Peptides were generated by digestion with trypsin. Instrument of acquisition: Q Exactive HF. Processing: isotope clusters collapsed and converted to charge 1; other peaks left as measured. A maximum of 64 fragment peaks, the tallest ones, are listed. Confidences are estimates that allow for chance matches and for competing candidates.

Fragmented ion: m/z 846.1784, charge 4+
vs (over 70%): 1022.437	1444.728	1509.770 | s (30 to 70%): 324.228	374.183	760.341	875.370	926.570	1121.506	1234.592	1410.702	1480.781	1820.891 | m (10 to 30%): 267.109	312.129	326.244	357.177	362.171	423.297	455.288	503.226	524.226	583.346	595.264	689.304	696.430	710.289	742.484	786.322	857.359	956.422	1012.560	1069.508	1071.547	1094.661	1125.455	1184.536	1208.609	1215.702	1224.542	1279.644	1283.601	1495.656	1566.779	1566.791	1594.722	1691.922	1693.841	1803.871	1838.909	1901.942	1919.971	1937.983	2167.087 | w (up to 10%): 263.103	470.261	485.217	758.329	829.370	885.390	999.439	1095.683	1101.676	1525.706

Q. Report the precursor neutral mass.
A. 3380.684 Da; that is (m/z − 1.00728) times 4.

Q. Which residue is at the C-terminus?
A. That is phenylalanine (F).

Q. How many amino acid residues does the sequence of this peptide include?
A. 30 residues in total.

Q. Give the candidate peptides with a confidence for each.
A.
1. LIVEQIYDHQGNVGQGSVPILVFDAWEHAF (99%)

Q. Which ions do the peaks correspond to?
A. 1022.44: y8 | 1509.77: b13 | 1444.73: y12 | 1410.70: b12 | 1121.51: y9 | 374.18: y3 | 1234.59: y10 | 875.37: y7 | 1820.89: b17-H2O | 324.23: internal PIL | 760.34: y6 | 857.36: y7-H2O | 689.30: y5 | 1919.97: b18-H2O | 1566.79: b14 | 503.23: y4 | 583.35: b5 | 1279.64: b11-NH3 | 1838.91: b17 | 362.17: internal VFD | 326.24: b3 | 357.18: internal VEQ | 524.23: internal AWEH | 423.30: internal VPIL | 267.11: internal EH | 1937.98: b18 | 696.43: b6 | 455.29: b4 | 470.26: internal IVEQ | 263.10: internal FD | 485.22: y4-H2O

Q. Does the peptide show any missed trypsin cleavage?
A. Count: 0.

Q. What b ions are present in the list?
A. b3, b4, b5, b6, b12, b13, b14, b17 and b18.